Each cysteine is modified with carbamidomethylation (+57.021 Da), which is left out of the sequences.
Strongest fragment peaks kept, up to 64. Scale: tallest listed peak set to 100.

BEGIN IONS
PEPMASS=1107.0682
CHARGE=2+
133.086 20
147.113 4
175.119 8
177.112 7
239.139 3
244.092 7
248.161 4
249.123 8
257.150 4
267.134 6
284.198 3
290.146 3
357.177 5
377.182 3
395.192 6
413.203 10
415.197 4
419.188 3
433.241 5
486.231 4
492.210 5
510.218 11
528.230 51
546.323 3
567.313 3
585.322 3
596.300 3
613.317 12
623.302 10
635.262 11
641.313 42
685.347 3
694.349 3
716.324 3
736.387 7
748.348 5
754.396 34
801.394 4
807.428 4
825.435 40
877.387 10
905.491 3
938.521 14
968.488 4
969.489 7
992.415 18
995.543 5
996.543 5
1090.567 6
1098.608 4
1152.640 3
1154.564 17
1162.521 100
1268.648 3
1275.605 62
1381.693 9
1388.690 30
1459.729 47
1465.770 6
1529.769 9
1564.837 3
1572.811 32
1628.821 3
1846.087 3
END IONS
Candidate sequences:
1) LGIATEVFNLWFQM[+15.9949]LGQTK as its M+1 isotope 0.70
Ions assigned: y1 147.11, y2 248.16, y4 433.24, y5 546.32, y8 968.49, y9 1154.56, y11 1381.69, b3 284.20, b6 585.32, y9-CH4SO 1090.57, b6-H2O 567.31, y8 iso1 969.49

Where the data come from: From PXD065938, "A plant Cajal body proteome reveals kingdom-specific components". Organism(s): Nicotiana benthamiana. The protease here was trypsin. These are deconvoluted peaks, so an ion of higher charge, the precursor included, can appear at its 1+ m/z.